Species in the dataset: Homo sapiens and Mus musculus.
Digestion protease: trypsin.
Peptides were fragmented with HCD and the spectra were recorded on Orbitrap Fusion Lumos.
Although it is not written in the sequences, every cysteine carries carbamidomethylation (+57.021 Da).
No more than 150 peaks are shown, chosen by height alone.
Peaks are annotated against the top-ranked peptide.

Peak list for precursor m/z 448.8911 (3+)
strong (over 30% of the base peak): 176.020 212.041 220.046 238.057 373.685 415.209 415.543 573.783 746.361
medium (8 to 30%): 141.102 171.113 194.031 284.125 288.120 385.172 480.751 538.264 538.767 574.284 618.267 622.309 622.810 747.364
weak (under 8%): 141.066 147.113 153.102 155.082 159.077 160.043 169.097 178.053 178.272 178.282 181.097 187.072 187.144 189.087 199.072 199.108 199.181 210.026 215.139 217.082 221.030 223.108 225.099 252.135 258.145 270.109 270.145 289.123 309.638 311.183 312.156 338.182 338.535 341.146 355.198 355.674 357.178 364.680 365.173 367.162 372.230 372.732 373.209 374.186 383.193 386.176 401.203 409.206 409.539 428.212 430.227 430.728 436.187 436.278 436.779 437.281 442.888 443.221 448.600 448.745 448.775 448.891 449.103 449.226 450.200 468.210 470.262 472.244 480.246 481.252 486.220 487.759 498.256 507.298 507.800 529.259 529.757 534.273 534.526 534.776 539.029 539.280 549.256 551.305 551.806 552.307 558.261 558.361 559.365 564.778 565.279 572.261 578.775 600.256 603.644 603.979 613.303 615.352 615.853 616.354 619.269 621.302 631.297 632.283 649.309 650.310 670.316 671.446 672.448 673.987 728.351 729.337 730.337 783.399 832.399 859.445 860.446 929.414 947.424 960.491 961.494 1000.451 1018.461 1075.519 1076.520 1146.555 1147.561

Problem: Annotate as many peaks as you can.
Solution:
y1 +K 147.113
y3 +CE 436.187
y5 +GR 649.309
y6 +P 746.361
y6++ 373.685
y7 +L 859.445
y7++ 430.227
y8 +T 960.491
y8++ 480.751
y9 +D 1075.519
y9++ 538.264
y10 +A 1146.555
y10++ 573.783
y11++ +P 622.309
y11+++ 415.209
b2 +TP 199.108
b3 +A 270.145
b4 +D 385.172
b5 +T 486.220
y2-H2O 258.145
y5-H2O 631.297
y5-NH3 632.283
y6-H2O 728.351
y6-NH3 729.337
y6-H2O++ 364.680
y6-NH3++ 365.173
y9-H2O++ 529.259
y10-H2O++ 564.778
y11-H2O++ 613.303
b2-H2O 181.097
b3-H2O 252.135
b4-H2O 367.162
b5-H2O 468.210
a2 171.113
a4 357.178
precursor-H2O+++ 442.888
precursor+++ 448.891
int(PA-CO) 141.102
int(PG) 155.082
int(AD-CO) 159.077
int(PA) 169.097
int(AD) 187.072
int(TL-CO) 187.144
int(DT-CO) 189.087
int(DT-H2O) 199.072
int(TL) 215.139
int(DT) 217.082
int(ADT-H2O) 270.109
int(PAD) 284.125
int(ADT) 288.120
int(PGR) 311.183
int(ADTL) 401.203
int(PADTL) 498.256
int(PGRCE) 600.256
int(ADT) iso1 289.123
y6++ iso1 374.186
b4 iso1 386.176
y11+++ iso1 415.543
y7++ iso1 430.728
precursor-H2O+++ iso1 443.221
precursor+++ iso1 449.226
y8++ iso1 481.252
y9-H2O++ iso1 529.757
y9++ iso1 538.767
y10-H2O++ iso1 565.279
y10++ iso1 574.284
y11++ iso1 622.810
y5 iso1 650.310
y6-NH3 iso1 730.337
y6 iso1 747.364
y7 iso1 860.446
y8 iso1 961.494
y9 iso1 1076.520
y10 iso1 1147.561

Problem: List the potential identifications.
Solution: TPADTLPGRCEK 0.99